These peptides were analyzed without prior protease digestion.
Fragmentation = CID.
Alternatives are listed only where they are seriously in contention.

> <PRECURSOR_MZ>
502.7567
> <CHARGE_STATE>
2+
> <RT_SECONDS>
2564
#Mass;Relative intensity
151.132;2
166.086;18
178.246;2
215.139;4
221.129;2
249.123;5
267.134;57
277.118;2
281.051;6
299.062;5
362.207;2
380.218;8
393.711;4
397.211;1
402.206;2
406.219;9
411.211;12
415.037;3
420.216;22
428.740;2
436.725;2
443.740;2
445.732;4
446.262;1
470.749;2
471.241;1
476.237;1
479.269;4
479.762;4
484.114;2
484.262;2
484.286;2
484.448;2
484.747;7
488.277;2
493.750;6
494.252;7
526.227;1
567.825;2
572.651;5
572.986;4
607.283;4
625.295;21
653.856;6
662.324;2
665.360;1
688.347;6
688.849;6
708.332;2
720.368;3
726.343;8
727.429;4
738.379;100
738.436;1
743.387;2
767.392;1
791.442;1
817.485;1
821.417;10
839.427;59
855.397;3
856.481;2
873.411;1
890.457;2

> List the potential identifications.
{"AEHSTVITF": 0.99}

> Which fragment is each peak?
166.086 → y(1)
215.139 → internal IT
249.123 → y(2)-H2O
267.134 → y(2)
362.207 → y(3)-H2O
380.218 → y(3)
393.711 → y(7)-H2O^2
411.211 → b(8)-H2O^2
420.216 → b(8)^2
493.750 → precursor-H2O^2
494.252 → precursor-H2O^2 isotope
526.227 → b(5)
607.283 → b(6)-H2O
625.295 → b(6)
720.368 → b(7)-H2O
738.379 → b(7)
821.417 → b(8)-H2O
839.427 → b(8)

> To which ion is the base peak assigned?
What appears at m/z 738.379 is b(7), namely the first 7 residues (AEHSTVI), charge 1+.